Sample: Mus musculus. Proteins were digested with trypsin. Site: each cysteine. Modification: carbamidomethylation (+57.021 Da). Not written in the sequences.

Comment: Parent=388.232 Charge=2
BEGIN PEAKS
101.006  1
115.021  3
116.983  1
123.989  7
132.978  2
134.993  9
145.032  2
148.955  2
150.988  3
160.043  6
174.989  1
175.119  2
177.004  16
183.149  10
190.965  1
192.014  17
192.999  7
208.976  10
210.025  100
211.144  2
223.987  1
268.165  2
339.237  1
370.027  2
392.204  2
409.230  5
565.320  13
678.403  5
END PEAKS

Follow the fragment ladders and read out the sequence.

Precursor: m/z 388.232; charge: 2+; neutral mass: 774.449 Da.

y-ion series, C-terminus onward, starting at 19.018 (water plus a proton):
y1 175.119: +156.101 = R
y3 409.230: +234.111 = maybe A + Y, or F + S, or H + P; order not shown
y ion 565.320: +156.090 = maybe R, or G + V; order not shown
y ion 678.403: +113.083 = L/I
How far from the last y ion to MH+? 97.05 = P

b-ion series, N-terminus onward, starting at 1.007 (a proton):
b2 211.144: +210.137 = maybe L/I + P; order not shown
b3 268.165: +57.021 = G

The complement of y 409.230 lies 99.07 from b 268.165: V

From these steps alone: PLGV<gap 234.111>R. L is written for L/I.

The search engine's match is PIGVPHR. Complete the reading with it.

Gap 234.111 -> PH (234.112)
Peptide mass: 774.450 Da (calculated).

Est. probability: 98%
Fragment annotation: 175.119 = y1, 409.230 = y3, 565.320 = y5, 678.403 = y6, 211.144 = b2, 268.165 = b3, 392.204 = y3-NH3, 183.149 = a2